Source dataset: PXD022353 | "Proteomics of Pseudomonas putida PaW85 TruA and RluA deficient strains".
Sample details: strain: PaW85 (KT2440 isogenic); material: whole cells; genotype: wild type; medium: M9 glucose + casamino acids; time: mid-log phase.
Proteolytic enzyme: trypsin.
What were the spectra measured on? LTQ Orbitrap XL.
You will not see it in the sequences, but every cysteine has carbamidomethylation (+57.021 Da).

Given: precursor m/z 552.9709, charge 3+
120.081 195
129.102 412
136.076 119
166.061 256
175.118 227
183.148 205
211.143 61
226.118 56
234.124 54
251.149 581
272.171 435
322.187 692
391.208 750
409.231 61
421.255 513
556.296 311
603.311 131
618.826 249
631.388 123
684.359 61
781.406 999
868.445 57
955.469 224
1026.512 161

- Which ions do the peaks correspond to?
  175.118 -> y1; 272.171 -> y2; 409.231 -> y3; 556.296 -> y4; 684.359 -> y5; 781.406 -> y6; 391.208 -> y6++; 868.445 -> y7; 955.469 -> y8; 1026.512 -> y9; 618.826 -> y11++; 251.149 -> b2; 322.187 -> b3; 421.255 -> b4; 631.388 -> b6; 183.148 -> int(PL-CO); 211.143 -> int(PL); 226.118 -> int(PQ); 120.081 -> imm. F

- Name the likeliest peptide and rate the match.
  IHAVPLASSPQFHPR (99%)